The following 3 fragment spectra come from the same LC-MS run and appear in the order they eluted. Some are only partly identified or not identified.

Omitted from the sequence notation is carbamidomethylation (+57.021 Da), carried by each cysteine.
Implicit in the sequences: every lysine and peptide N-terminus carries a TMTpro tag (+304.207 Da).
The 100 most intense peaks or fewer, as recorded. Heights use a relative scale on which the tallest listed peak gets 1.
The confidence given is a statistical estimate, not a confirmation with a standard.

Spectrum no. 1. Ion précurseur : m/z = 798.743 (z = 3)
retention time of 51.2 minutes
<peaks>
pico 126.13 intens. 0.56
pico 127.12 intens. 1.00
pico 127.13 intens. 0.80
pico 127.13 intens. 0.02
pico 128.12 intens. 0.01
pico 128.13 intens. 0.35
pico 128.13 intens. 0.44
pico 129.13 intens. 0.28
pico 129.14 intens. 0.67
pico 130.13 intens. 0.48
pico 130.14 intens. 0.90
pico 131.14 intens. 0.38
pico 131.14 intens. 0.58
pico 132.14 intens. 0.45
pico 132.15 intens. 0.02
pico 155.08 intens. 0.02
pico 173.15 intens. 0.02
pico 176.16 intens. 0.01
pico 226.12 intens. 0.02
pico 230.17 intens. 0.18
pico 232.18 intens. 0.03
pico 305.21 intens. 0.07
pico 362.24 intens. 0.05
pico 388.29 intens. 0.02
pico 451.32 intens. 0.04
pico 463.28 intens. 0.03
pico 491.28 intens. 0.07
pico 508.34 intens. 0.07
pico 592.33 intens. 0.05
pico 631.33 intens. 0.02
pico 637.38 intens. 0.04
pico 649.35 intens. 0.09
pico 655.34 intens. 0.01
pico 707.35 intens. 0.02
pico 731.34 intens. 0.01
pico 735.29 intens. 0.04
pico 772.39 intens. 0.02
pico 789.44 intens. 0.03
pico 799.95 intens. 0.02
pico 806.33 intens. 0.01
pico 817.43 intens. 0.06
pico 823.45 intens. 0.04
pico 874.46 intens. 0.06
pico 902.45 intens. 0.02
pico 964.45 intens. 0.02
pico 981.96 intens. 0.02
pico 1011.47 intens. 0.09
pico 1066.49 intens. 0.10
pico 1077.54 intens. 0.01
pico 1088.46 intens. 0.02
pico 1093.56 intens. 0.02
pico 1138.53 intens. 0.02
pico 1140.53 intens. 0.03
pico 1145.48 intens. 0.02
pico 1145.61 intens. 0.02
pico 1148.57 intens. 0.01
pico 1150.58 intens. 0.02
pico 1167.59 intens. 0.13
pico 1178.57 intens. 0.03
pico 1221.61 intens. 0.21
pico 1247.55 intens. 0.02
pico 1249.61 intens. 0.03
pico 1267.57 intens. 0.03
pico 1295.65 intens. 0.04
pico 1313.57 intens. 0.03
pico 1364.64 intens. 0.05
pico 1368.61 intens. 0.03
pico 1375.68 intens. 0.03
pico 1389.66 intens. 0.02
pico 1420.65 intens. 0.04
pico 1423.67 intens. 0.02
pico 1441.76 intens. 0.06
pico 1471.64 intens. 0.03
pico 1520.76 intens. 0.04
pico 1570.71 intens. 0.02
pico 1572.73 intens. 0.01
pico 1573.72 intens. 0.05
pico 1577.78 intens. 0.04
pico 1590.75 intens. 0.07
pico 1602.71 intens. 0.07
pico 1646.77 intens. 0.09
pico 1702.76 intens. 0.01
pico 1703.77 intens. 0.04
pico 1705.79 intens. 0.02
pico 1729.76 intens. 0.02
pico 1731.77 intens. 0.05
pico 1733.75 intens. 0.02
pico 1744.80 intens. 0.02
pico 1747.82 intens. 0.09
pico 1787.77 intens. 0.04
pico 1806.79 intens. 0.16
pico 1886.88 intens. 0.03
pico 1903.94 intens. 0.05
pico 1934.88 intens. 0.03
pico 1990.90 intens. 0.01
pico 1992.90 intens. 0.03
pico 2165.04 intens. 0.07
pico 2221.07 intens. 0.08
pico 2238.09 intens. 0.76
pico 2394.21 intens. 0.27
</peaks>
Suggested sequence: no peptide assigned

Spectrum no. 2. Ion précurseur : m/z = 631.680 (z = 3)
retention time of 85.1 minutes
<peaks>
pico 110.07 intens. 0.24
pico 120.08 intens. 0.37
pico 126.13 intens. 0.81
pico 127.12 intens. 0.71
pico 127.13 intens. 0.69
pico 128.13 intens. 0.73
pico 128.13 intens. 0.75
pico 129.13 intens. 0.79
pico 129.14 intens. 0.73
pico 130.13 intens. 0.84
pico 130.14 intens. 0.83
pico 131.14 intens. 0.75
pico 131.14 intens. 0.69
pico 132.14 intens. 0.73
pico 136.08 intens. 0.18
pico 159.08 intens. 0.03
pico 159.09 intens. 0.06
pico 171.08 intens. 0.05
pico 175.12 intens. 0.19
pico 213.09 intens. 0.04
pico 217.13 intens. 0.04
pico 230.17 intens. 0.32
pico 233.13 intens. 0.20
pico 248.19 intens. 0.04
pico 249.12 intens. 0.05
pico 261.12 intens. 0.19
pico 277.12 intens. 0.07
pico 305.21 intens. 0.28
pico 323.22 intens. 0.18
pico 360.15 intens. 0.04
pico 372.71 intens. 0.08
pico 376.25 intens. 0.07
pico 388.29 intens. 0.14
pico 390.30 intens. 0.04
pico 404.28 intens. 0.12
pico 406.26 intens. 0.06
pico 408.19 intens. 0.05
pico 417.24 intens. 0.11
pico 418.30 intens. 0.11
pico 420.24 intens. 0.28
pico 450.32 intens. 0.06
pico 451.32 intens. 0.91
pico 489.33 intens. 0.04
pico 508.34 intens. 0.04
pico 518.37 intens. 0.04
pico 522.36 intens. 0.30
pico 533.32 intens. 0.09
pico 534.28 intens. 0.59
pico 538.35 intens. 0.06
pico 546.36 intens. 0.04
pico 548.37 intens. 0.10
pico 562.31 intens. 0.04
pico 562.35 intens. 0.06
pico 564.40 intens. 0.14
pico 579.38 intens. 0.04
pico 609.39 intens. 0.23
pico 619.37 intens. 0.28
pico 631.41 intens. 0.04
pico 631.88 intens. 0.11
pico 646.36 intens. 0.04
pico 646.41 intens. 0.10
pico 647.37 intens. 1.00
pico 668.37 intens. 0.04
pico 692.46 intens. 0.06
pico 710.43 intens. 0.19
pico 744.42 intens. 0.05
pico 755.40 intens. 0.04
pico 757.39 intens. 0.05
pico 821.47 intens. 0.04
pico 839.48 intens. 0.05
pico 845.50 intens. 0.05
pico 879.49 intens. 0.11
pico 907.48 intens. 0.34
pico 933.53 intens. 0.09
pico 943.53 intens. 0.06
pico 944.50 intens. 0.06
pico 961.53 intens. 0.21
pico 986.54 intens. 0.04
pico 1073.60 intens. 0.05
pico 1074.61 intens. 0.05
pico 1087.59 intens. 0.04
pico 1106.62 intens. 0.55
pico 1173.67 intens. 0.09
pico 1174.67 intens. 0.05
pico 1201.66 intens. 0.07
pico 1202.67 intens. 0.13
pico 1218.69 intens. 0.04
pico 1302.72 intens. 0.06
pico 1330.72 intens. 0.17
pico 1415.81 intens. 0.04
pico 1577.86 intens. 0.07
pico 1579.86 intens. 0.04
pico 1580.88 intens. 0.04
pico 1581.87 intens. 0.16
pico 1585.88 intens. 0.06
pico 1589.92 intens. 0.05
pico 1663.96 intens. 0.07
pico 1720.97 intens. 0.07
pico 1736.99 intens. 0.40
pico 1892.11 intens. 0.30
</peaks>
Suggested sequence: N[Deamidated]NIPYFETSAK (confident)
Identified fragments: 451.32 y1, 522.36 y2, 609.39 y3, 710.43 y4, 839.48 y5, 986.54 y6, 420.24 b1, 534.28 b2, 647.37 b3, 744.42 b4, 907.48 b5, 821.47 y5-H2O, 619.37 a3, 879.49 a5, 408.19 PYF internal, 120.08 imm(F), 136.08 imm(Y), 305.21 intact tag, 126.13 reporter ion, 127.12 reporter ion, 127.13 reporter ion, 128.13 reporter ion, 128.13 reporter ion, 129.13 reporter ion, 129.14 reporter ion, 130.13 reporter ion, 130.14 reporter ion, 131.14 reporter ion, 131.14 reporter ion, 132.14 reporter ion

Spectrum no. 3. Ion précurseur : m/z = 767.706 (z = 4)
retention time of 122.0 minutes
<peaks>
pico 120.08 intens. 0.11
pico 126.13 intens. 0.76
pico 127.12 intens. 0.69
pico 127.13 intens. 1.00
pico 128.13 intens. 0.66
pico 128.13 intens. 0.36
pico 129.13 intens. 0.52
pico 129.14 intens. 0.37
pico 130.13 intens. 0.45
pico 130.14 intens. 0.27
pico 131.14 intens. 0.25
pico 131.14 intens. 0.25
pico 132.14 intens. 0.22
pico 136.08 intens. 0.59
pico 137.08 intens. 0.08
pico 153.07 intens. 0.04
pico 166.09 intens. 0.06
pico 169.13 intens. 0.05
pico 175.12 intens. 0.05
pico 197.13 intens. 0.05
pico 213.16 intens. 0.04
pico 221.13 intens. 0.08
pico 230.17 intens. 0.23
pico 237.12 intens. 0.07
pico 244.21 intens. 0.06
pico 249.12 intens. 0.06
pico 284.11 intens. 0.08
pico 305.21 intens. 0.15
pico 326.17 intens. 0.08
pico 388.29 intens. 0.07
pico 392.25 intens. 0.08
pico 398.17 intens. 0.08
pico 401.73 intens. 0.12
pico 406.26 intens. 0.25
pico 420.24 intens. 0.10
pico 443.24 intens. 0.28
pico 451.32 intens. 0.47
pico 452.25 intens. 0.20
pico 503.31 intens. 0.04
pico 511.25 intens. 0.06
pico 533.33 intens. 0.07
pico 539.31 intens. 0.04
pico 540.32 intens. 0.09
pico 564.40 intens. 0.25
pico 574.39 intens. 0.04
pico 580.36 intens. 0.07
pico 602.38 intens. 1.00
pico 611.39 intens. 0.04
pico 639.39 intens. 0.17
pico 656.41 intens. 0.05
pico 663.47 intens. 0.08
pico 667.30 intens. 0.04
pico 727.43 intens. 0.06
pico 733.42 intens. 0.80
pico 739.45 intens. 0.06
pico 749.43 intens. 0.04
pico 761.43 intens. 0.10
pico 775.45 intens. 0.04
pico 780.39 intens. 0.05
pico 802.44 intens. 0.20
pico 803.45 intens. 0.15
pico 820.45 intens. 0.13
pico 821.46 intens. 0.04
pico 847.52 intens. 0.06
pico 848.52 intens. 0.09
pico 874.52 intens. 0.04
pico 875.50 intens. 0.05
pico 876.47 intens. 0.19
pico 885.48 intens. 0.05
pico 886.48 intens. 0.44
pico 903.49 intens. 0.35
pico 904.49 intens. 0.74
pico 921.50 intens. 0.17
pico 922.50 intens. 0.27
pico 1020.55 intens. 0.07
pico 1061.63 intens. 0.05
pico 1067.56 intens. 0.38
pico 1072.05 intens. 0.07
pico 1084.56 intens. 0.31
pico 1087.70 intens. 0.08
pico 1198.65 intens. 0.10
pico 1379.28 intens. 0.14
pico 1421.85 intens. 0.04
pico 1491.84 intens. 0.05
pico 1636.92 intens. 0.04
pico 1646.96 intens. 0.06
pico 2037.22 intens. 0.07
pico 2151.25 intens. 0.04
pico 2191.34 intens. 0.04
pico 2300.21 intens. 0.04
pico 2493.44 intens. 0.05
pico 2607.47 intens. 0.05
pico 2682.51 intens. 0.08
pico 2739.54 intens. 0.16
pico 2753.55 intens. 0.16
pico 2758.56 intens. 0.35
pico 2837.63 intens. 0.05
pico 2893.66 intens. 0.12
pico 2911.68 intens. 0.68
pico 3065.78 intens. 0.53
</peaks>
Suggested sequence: unknown

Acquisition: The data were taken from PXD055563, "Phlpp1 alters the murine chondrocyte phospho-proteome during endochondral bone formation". The specimen is from Mus musculus. The sample: material: chondrocytes; extract: total protein (unenriched); fraction: 03. Digestion: trypsin. Spectra were acquired on Orbitrap Fusion Lumos.